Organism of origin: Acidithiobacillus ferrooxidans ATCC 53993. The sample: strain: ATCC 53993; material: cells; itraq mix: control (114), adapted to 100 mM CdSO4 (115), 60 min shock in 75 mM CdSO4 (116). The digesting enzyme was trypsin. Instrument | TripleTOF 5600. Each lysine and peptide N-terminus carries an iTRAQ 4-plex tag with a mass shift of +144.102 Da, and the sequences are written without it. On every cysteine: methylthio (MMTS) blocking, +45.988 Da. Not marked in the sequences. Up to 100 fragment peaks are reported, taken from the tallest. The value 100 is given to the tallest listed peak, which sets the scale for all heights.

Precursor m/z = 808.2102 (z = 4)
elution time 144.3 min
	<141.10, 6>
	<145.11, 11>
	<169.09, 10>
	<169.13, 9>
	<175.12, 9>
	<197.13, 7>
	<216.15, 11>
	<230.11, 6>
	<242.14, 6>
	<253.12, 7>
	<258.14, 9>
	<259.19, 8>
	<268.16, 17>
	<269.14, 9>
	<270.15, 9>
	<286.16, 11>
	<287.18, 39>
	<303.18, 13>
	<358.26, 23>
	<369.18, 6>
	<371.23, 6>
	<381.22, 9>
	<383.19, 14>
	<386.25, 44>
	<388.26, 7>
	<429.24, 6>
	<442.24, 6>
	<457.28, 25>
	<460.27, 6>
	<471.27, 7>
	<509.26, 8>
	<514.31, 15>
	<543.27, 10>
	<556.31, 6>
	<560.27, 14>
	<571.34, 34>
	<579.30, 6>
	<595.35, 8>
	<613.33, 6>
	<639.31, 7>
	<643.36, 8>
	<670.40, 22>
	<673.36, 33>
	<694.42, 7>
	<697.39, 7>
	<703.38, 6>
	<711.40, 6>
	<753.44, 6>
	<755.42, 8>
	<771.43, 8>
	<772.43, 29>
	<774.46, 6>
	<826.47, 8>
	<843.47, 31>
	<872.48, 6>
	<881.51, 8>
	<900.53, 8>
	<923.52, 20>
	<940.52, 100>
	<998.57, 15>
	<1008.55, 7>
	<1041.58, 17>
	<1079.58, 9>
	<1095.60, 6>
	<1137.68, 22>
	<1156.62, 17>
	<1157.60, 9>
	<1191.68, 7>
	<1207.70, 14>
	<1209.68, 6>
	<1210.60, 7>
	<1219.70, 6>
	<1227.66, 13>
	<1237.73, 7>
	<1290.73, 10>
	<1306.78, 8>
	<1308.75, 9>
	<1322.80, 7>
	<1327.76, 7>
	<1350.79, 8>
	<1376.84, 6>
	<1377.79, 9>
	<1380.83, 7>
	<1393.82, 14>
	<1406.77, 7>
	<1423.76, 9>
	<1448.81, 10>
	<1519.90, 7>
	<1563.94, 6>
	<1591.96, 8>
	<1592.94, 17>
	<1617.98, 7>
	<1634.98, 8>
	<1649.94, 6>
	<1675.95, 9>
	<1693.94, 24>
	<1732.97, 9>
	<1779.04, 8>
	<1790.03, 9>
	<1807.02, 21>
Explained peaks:
* 175.12 = y1 +R
* 303.18 = y2 +Q
* 560.27 = y4 +QE
* 673.36 = y5 +L
* 772.43 = y6 +V
* 843.47 = y7 +A
* 940.52 = y8 +P
* 1041.58 = y9 +T
* 1156.62 = y10 +D
* 1423.76 = y13 +PVA
* 216.15 = b1 +A
* 287.18 = b2 +A
* 386.25 = b3 +V
* 457.28 = b4 +A
* 514.31 = b5 +G
* 571.34 = b6 +G
* 670.40 = b7 +V
* 998.57 = b10 +TQV
* 1380.83 = b13 +LLR
* 1592.94 = b15 +PD
* 1693.94 = b16 +T
* 1807.02 = b17 +L
* 755.42 = y6-NH3
* 1210.60 = y11-NH3
* 703.38 = y13-H2O++
* 753.44 = b8-H2O
* 881.51 = b9-H2O
* 1207.70 = b12-NH3
* 1675.95 = b16-H2O
* 1790.03 = b17-NH3
* 259.19 = a2
* 358.26 = a3
* 141.10 = int. PA-CO
* 169.09 = int. PA
* 169.13 = int. PV-CO
* 197.13 = int. PV
* 230.11 = int. TQ
* 268.16 = int. PVA
Interpretation: AAVAGGVTQVLLRPDTLPVADTPAVLQEQR
Estimated probability: 0.99
Calculated monoisotopic mass: 3228.7952 Da
Error: +5.1 ppm
Explained intensity: 58%
Cleavages seen: 21 of 29
Protein: Dihydroorotase (DN052_11535, A0A2W1K2Z5)
Position in protein: 81-110
Residues whose order the peaks leave open: T8-V10, L11-R13, P14-D15, P18-A20, Q27-E28